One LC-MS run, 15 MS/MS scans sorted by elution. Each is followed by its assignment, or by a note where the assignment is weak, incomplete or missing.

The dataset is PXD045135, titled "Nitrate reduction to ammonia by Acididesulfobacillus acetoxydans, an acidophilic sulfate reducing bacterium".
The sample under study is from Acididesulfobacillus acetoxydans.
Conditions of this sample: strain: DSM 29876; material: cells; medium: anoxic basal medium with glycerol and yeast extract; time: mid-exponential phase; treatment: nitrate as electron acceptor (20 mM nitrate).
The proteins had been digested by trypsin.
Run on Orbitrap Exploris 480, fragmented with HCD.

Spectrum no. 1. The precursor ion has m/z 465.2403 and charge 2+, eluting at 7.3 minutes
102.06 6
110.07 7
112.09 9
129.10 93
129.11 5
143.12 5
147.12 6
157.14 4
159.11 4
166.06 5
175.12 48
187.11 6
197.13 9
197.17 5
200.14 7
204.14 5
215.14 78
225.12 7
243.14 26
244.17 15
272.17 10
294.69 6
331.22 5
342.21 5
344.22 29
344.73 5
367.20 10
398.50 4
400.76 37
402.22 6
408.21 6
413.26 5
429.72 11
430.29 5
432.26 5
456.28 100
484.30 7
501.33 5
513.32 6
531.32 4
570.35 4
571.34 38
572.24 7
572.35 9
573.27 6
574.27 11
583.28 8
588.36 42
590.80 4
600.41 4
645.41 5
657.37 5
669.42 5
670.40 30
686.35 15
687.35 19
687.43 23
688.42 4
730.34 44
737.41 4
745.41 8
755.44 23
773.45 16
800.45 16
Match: AKFSEYGK
Posterior probability: 0.90
Error: +0.7 ppm
What each peak is: immonium E (102.06), y1-18 (129.10), y1 (147.12), y2-17 (187.11), b2 (200.14), y2 (204.14), y3 (367.20), y7^2+ (429.72), y5 (583.28), y6 (730.34)

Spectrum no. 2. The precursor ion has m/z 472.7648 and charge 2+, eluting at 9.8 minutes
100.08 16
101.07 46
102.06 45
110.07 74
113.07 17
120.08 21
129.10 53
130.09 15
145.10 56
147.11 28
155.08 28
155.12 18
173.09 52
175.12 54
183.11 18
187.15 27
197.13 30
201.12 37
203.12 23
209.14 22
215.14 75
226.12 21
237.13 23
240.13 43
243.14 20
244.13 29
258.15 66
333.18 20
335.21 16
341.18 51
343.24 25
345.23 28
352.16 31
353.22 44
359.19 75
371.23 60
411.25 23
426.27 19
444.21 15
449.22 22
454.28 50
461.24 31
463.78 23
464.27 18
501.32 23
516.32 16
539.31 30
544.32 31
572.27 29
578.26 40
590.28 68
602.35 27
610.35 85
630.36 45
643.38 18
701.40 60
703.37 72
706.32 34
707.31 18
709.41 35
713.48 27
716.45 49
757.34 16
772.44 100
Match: ATAAEVINR
Posterior probability: 0.99
Error: +6.7 ppm
What each peak is: immonium E (102.06), a2 (145.10), b2-18 (155.08), b2 (173.09), y1 (175.12), b3-18 (226.12), b3 (244.13), b5 (444.21), y4 (501.32), y5 (630.36), y6 (701.40), y7 (772.44)
Apparently also in the isolation window: HVDPEQVAQHVR/3 at m/z 472.25, with b2 (237.13), b3 (352.16), y3 (411.25), b4 (449.22), y4 (539.31), b5 (578.26), y5 (610.35), b6 (706.32), y6 (709.41)

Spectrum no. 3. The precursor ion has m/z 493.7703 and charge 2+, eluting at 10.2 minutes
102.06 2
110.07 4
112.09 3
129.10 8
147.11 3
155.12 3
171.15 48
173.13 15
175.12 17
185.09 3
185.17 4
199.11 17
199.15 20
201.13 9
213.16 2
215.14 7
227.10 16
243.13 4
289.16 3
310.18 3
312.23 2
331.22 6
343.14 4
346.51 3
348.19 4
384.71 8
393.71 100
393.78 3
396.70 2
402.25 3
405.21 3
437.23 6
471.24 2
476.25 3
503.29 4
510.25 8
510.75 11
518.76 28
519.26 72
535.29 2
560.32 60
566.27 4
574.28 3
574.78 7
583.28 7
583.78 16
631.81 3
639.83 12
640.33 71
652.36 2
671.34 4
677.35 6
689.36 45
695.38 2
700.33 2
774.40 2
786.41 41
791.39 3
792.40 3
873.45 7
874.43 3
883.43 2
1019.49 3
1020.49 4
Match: LSPEGTINR
Posterior probability: 0.99
Error: +6.9 ppm
What each peak is: immonium E (102.06), immonium R-17 (112.09), a2 (173.13), y1 (175.12), SP internal (185.09), PE-28 internal (199.11), b2 (201.13), TI internal (215.14), PE internal (227.10), y2 (289.16), y7-18^2+ (384.71), y7^2+ (393.71), y3 (402.25), y8^2+ (437.23), y4 (503.29), y5 (560.32), y6-18 (671.34), y6 (689.36), y7 (786.41), y8 (873.45)

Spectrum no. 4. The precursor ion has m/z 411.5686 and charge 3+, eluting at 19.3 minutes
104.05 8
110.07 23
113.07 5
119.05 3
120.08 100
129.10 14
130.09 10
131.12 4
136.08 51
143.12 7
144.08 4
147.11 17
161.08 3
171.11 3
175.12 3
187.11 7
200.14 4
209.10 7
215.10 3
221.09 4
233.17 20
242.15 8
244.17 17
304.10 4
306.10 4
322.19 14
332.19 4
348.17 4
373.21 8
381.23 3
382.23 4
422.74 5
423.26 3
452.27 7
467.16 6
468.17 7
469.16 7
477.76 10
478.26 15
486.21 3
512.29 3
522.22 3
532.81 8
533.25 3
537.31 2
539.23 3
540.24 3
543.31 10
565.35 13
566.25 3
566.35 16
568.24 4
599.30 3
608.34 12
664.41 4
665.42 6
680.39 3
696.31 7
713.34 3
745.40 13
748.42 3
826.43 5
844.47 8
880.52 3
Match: FLQVHANYLK
Posterior probability: 0.99
Error: +10.2 ppm
What each peak is: immonium H (110.07), immonium F (120.08), y1-18 (129.10), y1-17 (130.09), immonium Y (136.08), y1 (147.11), HA internal (209.10), a2 (233.17), LQ internal (242.15), y6^2+ (373.21), y7^2+ (422.74), y3 (423.26), y8-17^2+ (478.26), HANY internal (486.21), y4 (537.31), y9^2+ (543.31), y5 (608.34), y6 (745.40), y7 (844.47)
Apparently also in the isolation window: YGMDVVLAHPK/3 at m/z 410.55, with b2 (221.09), y2 (244.17), y3 (381.23), y4 (452.27), b4 (467.16), y5 (565.35), y6 (664.41)

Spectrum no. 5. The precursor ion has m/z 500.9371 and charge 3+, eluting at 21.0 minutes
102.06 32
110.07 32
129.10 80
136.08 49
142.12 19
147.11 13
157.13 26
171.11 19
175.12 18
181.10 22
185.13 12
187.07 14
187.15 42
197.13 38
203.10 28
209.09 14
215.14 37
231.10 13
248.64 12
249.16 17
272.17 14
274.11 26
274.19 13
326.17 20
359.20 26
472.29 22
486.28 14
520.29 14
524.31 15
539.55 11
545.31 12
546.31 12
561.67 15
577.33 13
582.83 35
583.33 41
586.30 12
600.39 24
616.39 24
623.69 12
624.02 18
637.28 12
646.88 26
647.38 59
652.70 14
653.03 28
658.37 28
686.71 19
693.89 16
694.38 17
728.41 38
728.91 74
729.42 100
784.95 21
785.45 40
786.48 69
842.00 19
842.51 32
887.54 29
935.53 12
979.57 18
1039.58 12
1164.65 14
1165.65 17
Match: MRDSFVVKDLYK
Posterior probability: 0.60
Also possible: anything else (0.40)
What each peak is: y1-18 (129.10), immonium Y (136.08), y1 (147.11), b5 (637.28)
Apparently also in the isolation window: LTEPTSGEIIYKGQHLEKLSPR/5 at m/z 500.08, with y1 (175.12), b2 (215.14), y2 (272.17), y3 (359.20), y4 (472.29), y5 (600.39), y6 (729.42), y7 (842.51), y8 (979.57), y10 (1164.65)

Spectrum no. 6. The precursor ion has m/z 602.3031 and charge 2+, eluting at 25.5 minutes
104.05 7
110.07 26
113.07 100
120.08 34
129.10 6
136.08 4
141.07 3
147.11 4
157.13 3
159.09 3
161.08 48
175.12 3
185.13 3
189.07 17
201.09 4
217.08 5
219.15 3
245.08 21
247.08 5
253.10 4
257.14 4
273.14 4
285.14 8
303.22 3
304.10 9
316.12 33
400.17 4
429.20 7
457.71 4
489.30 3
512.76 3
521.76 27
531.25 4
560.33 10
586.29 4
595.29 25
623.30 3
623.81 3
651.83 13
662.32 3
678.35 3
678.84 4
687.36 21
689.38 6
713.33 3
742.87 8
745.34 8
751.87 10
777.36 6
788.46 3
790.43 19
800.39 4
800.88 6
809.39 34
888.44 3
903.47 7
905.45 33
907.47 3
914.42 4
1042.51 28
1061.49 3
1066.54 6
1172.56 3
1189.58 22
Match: HYDWQSLVR
Posterior probability: 0.90
Error: +7.0 ppm
What each peak is: immonium H (110.07), immonium Y (136.08), immonium W (159.09), y1 (175.12), a2 (273.14), b6-18^2+ (400.17), y7 (903.47), y8 (1066.54)
Apparently also in the isolation window: GMDEAIFHDTEAWRK/3 at m/z 602.62, with y1 (147.11), b2 (189.07), y2 (303.22), b3 (304.10), y4 (560.33), y7 (905.45), y8 (1042.51), y9 (1189.58)

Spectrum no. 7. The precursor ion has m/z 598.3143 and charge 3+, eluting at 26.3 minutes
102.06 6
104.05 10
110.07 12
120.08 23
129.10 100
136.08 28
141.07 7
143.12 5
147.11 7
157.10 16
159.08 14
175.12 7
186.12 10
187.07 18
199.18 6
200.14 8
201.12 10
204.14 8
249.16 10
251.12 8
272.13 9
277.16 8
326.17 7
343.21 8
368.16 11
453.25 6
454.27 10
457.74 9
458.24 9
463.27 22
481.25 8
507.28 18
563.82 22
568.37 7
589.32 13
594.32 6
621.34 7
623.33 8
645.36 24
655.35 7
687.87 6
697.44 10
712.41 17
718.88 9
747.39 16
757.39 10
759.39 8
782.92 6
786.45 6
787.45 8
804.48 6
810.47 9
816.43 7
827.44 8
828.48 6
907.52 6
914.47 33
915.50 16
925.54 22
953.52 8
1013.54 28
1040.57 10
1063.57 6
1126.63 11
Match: GELGFYIVSDGSPKPAR
Posterior probability: 0.99
Error: +3.1 ppm
What each peak is: immonium E (102.06), immonium F (120.08), immonium Y (136.08), a2 (159.08), y1 (175.12), b2 (187.07), y3 (343.21), GFY internal (368.16), y9^2+ (457.74), y9^2+ iso1 (458.24), LGFY internal (481.25), y10^2+ (507.28), y11^2+ (563.82), y12^2+ (645.36), y7 (712.41), y13^2+ (718.88), y14^2+ (747.39), y8 (827.44), y9 (914.47), y10 (1013.54), y11 (1126.63)

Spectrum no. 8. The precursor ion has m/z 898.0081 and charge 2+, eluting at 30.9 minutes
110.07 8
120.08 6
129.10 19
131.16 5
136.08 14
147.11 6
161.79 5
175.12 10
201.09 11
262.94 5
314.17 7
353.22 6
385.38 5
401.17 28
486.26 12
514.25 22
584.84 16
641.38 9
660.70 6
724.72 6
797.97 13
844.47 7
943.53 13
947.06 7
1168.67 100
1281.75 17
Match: AEAEILPKVEELAGVAR
Posterior probability: 0.90
Error: +7.2 ppm
What each peak is: y1 (175.12), b2 (201.09), AEI internal (314.17), b4 (401.17), a5 (486.26), b5 (514.25), y11^2+ (584.84), y12^2+ (641.38), y15^2+ (797.97), y9 (943.53), y11 (1168.67), y12 (1281.75)

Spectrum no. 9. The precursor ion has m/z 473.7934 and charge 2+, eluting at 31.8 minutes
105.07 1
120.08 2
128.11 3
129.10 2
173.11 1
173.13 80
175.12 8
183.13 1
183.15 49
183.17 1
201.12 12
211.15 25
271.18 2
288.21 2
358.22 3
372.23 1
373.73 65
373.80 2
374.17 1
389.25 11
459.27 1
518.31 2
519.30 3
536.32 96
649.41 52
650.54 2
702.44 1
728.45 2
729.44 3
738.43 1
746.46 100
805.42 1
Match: SIPLFTLR
Posterior probability: 0.99
Error: +7.9 ppm
What each peak is: immonium F (120.08), a2 (173.13), y1 (175.12), IP-28 internal (183.15), b2 (201.12), IP internal (211.15), y2-17 (271.18), y2 (288.21), PLF internal (358.22), y6^2+ (373.73), y3 (389.25), PLFT internal (459.27), y4-18 (518.31), y4 (536.32), y5 (649.41), y6-18 (728.45), y6-17 (729.44), y6 (746.46)

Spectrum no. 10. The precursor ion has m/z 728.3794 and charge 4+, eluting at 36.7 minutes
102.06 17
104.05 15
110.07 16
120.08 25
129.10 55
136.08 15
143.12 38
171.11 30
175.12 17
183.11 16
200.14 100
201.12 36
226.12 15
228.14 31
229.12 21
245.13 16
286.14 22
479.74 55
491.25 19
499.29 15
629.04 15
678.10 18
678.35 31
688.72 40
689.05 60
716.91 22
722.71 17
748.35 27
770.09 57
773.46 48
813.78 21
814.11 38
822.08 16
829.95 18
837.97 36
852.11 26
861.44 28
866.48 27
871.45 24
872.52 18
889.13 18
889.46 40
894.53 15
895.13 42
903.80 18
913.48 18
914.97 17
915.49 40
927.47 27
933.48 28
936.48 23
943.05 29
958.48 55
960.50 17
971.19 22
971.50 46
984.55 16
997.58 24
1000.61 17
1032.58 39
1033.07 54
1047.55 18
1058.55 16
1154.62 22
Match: NLEDMPFPHVMSAELAQKVEEKLVR
Posterior probability: 0.90
Error: +3.6 ppm
What each peak is: immonium E (102.06), immonium M (104.05), immonium H (110.07), immonium F (120.08), y1 (175.12), a2 (200.14), b2 (228.14), y18^3+ (688.72), y18^3+ iso1 (689.05), y20^3+ (770.09), y6 (773.46), y21^3+ (813.78), y21^3+ iso1 (814.11), y22^3+ (852.11), y7 (872.52), y23^3+ (895.13), y8 (1000.61), y18^2+ (1032.58), y20^2+ (1154.62)

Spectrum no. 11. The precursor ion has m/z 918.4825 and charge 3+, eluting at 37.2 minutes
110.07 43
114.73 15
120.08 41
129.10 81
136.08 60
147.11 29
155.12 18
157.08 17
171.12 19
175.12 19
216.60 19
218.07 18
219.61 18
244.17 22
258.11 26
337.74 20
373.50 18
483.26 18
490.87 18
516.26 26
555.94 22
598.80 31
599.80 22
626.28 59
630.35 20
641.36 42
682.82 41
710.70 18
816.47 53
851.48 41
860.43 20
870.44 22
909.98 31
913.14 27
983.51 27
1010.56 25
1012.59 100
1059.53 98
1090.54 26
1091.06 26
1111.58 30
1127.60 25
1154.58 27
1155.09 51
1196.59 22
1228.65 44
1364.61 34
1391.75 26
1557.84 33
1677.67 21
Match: RFPDLPGSLQVAYIHPQMEQWIK
Posterior probability: 0.90
Error: +3.5 ppm
What each peak is: immonium H (110.07), immonium F (120.08), y1-18 (129.10), immonium Y (136.08), y1 (147.11), b9-18^2+ (483.26), b4 (516.26), y9^2+ (598.80), b12^2+ (641.36), b8 (870.44), y8 (1059.53), b19^2+ (1090.54), b10 (1111.58), b20^2+ (1154.58), y9 (1196.59), b14 (1557.84)

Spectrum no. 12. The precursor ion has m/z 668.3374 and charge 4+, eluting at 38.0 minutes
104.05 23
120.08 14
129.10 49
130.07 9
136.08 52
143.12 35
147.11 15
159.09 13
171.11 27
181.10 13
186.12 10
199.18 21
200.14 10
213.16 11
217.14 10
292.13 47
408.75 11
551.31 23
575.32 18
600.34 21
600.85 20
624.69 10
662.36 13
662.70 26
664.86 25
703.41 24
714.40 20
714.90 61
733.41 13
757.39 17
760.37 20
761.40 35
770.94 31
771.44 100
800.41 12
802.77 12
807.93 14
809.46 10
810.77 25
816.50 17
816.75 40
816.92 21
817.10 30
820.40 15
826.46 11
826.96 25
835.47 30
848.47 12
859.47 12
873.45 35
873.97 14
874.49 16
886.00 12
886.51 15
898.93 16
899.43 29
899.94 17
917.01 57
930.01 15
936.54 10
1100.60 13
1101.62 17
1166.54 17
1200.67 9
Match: KLDFAWIPTADFVNTMNDANMKK
Posterior probability: 0.90
Error: +8.3 ppm
What each peak is: immonium M (104.05), immonium F (120.08), y1-18 (129.10), y1 (147.11), immonium W (159.09), b5 (575.32), b6 (761.40), y7 (820.40), b7 (874.49), y16^2+ (898.93), y16^2+ iso1 (899.43), y10 (1166.54)

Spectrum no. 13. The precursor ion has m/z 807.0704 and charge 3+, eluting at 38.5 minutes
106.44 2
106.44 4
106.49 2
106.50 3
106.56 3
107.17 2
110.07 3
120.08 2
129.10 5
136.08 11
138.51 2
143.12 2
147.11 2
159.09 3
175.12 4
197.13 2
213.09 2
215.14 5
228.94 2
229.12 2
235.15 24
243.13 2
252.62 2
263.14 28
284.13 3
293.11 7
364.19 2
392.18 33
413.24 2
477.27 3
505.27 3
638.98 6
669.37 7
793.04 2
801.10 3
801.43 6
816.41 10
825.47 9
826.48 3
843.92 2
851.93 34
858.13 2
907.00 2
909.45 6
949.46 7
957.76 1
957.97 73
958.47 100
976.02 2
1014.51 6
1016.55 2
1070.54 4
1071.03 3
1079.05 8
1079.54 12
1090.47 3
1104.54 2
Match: VYEIPDAPFNWFDRPPSVNR
Posterior probability: 0.90
Error: +5.7 ppm
What each peak is: immonium F (120.08), immonium Y (136.08), immonium W (159.09), y1 (175.12), PD internal (213.09), EI-28 internal (215.14), a2 (235.15), EI internal (243.13), b2 (263.14), PDA internal (284.13), YE internal (293.11), a3 (364.19), b3 (392.18), y7^2+ (413.24), b4 (505.27), y6 (669.37), y13^2+ (816.41), y7 (825.47), y14^2+ (851.93), y15^2+ (909.45), y16-17^2+ (949.46), y16^2+ (957.97), y16^2+ iso1 (958.47), y17^2+ (1014.51), y9-17 (1070.54)

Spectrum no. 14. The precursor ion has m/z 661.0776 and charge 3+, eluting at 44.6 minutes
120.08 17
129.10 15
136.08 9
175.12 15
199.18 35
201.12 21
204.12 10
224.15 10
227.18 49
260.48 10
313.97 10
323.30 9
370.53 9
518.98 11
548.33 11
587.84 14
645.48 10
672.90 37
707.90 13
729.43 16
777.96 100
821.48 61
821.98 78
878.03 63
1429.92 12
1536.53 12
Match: LLLSPLGLSAGPLFSALRR
Posterior probability: 0.90
Error: +11.4 ppm
What each peak is: immonium F (120.08), y1 (175.12), a2 (199.18), LS internal (201.12), b2 (227.18), y11^2+ (587.84), y13^2+ (672.90), y14^2+ (729.43), y15^2+ (777.96), y16^2+ (821.48), y16^2+ iso1 (821.98), y17^2+ (878.03)

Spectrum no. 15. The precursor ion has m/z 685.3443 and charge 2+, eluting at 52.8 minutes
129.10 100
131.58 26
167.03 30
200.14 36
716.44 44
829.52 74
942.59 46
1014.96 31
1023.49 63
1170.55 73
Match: AKFDETVDAAFR
Posterior probability: 0.60
Also possible: anything else (0.40)
What each peak is: b2 (200.14), y9 (1023.49), y10 (1170.55)